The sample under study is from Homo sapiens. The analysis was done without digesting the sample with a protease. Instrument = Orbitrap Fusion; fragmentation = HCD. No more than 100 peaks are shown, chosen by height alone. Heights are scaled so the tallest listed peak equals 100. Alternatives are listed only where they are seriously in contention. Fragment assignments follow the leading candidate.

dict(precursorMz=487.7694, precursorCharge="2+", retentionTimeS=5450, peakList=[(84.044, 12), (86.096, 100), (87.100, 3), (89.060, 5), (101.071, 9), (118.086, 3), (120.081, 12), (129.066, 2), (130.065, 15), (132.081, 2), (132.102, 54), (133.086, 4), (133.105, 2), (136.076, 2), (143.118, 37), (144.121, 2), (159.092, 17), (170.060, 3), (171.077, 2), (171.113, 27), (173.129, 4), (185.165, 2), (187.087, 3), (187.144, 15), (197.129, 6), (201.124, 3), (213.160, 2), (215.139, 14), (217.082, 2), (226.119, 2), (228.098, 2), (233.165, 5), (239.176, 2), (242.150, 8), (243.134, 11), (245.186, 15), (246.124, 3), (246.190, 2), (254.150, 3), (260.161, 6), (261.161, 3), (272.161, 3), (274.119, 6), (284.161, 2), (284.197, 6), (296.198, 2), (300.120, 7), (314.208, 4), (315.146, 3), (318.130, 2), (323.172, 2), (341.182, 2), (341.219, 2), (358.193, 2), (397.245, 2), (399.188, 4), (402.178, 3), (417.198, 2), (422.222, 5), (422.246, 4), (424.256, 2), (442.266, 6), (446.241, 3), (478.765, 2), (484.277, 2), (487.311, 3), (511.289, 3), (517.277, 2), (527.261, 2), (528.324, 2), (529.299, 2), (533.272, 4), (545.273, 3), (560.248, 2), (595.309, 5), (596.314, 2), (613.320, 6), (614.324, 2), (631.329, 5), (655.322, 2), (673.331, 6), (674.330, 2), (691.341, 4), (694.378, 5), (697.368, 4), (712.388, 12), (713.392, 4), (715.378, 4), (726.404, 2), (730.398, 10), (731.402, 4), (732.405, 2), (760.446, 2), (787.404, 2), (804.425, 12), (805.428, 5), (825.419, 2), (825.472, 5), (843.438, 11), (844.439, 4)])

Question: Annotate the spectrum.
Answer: 132.102: y1, 260.161: y2, 446.241: y3, 533.272: y4, 691.341: y6, 804.425: y7, 171.113: b2, 284.197: b3, 341.219: b4, 442.266: b5, 529.299: b6, 715.378: b7, 843.438: b8, 242.150: y2-H2O, 243.134: y2-NH3, 673.331: y6-H2O, 787.404: y7-NH3, 424.256: b5-H2O, 511.289: b6-H2O, 697.368: b7-H2O, 825.419: b8-H2O, 143.118: a2, 478.765: prec-H2O++, 185.165: int VL-CO, 213.160: int VL, 246.124: int SW-CO, 254.150: int LGT-H2O, 272.161: int LGT, 274.119: int SW, 315.146: int WQ, 402.178: int SWQ, 84.044: immonium Q-NH3, 86.096: immonium L/I, 101.071: immonium Q, 159.092: immonium W, 87.100: immonium L/I 13C, 133.105: y1 13C, 144.121: a2 13C, 674.330: y6-H2O 13C, 805.428: y7 13C, 844.439: b8 13C

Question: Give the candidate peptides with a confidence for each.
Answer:
#1 AVLGTSWQL	99%

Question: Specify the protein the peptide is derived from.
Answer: Protein MON2 homolog (MON2, Q7Z3U7), residues 692 to 700.

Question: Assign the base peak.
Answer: m/z 86.096 corresponds to immonium L/I, i.e. the immonium ion of leucine or isoleucine.